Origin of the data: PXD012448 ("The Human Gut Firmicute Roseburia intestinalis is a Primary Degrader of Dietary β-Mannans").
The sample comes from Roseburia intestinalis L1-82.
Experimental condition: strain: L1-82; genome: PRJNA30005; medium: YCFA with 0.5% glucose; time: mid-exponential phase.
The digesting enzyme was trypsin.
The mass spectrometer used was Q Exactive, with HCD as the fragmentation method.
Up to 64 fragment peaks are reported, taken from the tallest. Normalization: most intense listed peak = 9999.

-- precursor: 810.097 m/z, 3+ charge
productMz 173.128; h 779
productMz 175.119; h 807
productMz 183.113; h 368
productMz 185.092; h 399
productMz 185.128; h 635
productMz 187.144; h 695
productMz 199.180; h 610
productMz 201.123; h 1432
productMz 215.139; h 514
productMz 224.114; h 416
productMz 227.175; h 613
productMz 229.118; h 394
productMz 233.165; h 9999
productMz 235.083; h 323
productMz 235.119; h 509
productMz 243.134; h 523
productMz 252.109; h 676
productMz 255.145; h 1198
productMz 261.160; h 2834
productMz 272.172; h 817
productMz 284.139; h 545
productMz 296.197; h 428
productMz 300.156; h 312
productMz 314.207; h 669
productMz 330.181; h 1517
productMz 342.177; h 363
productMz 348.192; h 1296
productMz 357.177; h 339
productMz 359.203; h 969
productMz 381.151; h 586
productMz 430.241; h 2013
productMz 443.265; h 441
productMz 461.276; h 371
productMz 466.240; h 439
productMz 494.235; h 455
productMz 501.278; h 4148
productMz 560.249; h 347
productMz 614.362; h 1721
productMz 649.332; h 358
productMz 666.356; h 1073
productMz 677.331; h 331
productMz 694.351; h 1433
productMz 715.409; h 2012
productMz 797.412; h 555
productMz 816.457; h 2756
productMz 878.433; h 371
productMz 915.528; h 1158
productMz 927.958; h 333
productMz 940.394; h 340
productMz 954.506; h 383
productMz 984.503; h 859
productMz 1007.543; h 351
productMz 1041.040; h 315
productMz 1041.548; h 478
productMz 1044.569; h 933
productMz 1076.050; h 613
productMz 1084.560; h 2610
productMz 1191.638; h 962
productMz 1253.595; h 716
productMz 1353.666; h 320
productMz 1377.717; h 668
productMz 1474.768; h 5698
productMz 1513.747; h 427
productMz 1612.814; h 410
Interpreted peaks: 173.128 [internal IS-CO]; 175.119 [y(1)]; 183.113 [internal IS-H2O]; 185.092 [internal SP]; 185.128 [internal IA]; 187.144 [internal TI-CO]; 199.180 [internal LL-CO]; 201.123 [internal IS]; 215.139 [internal TI]; 224.114 [internal NH-CO]; 227.175 [internal LL]; 229.118 [internal EV]; 233.165 [a(2)]; 235.119 [internal HP]; 243.134 [internal LE]; 252.109 [internal NH]; 255.145 [y(2)-NH3]; 261.160 [b(2)]; 272.172 [y(2)]; 284.139 [internal PW]; 296.197 [internal ISL-H2O]; 314.207 [internal ISL]; 330.181 [b(3)-H2O]; 342.177 [y(3)-NH3]; 348.192 [b(3)]; 357.177 [internal LEN]; 359.203 [y(3)]; 381.151 [internal ENH]; 430.241 [y(4)]; 443.265 [b(4)-H2O]; 461.276 [b(4)]; 494.235 [internal LENH]; 501.278 [y(5)]; 560.249 [internal PWFE]; 614.362 [y(6)]; 715.409 [y(7)]; 797.412 [y(14)-H2O²⁺]; 816.457 [y(8)]; 915.528 [y(9)]; 927.958 [y(16)²⁺]; 954.506 [b(8)]; 984.503 [y(17)²⁺]; 1041.040 [y(18)²⁺]; 1041.548 [y(18)²⁺ 13C]; 1044.569 [y(10)]; 1076.050 [y(19)-NH3²⁺]; 1084.560 [y(19)²⁺]; 1191.638 [y(11)]; 1377.717 [y(12)]; 1474.768 [y(13)]; 1513.747 [b(12)]; 1612.814 [b(13)]
Shortlist:
- FISLLENHPWFEVTTIAASPR, very strong
Mods: none
Explained intensity: 91%
Bond coverage: 17 of 20
Source protein: Aspartate-semialdehyde dehydrogenase (asd, C7GFF4)
Species: Roseburia intestinalis
Measured neutral mass: 2427.269 Da